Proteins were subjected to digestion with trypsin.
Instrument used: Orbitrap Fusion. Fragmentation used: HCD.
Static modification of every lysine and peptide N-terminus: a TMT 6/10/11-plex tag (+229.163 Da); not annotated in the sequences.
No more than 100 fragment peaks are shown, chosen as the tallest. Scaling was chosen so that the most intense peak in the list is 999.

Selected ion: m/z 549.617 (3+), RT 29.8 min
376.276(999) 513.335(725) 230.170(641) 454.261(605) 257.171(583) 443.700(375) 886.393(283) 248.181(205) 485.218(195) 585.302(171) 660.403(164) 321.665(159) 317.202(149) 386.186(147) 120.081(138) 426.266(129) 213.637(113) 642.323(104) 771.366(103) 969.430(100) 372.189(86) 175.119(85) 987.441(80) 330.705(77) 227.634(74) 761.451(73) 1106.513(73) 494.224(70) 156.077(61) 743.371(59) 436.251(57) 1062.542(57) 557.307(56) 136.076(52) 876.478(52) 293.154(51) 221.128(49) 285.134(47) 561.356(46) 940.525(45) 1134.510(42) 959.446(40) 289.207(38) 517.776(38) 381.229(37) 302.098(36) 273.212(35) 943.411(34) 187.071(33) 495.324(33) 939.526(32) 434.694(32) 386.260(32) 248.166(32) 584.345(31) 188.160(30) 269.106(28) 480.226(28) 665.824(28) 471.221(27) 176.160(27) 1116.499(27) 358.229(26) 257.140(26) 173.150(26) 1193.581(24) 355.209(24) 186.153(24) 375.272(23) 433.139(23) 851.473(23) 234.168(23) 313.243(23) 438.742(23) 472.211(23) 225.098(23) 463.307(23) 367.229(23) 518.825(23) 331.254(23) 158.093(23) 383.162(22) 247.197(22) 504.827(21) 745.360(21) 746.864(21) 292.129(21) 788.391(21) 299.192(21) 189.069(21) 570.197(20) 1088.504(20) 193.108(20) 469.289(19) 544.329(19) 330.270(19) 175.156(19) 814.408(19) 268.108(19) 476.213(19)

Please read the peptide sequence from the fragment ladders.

The neutral mass is 1645.829 Da for the 3+ precursor at m/z 549.617.

Start at 19.018 (water plus a proton) and follow the y series from the C-terminus:
y1 376.276: +357.258 = K(+229.16)
y2 513.335: +137.059 = H
y3 660.403: +147.068 = F
y4 761.451: +101.048 = T
y5 876.478: +115.027 = D
y? 1062.542: +186.064 = perhaps W, or A + D, or E + G (order unknown)
y? 1193.581: +131.039 = M
Step from the final y ion to the whole peptide (MH+): 453.26 = perhaps H + S, after taking off the terminal +229.16 (order unknown)

b-ion ladder, read starting at the N-terminus, from a single proton (1.007):
b1 317.202: +316.195 = S with the terminal +229.16
b2 454.261: +137.059 = H
b3 585.302: +131.041 = M
b4 642.323: +57.021 = G
b5 771.366: +129.043 = E
b6 886.393: +115.027 = D
b7 987.441: +101.048 = T
b8 1134.510: +147.069 = F
Delta mass, final b ion to full peptide (MH+ minus water): 494.32 = perhaps H + K(+229.16) (order unknown)

SHMGEDTFHK matches; calculated mass 1645.829 Da.

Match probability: 99%
Annotated peaks:
120.08,F immonium
187.07,internal-GE
189.07,internal-MG
227.63,b2 2+
230.17,cleaved tag
257.14,internal-FH-CO
257.17,y2 2+
269.11,internal-HM
285.13,internal-FH
289.21,a1
293.15,b3 2+
302.10,internal-GED
317.20,b1
321.67,b4 2+
330.71,y3 2+
376.28,y1
381.23,y4 2+
386.19,b5 2+
426.27,a2
433.14,internal-MGED
434.69,b6-H2O 2+
436.25,b2-H2O
438.74,y5 2+
443.70,b6 2+
454.26,b2
485.22,b7-H2O 2+
494.22,b7 2+
495.32,y2-H2O
513.34,y2
557.31,a3
585.30,b3
642.32,b4
660.40,y3
665.82,y9 2+
743.37,a5
761.45,y4
771.37,b5
876.48,y5
886.39,b6
959.45,a7
969.43,b7-H2O
987.44,b7
1062.54,y7
1106.51,a8
1116.50,b8-H2O
1134.51,b8
1193.58,y8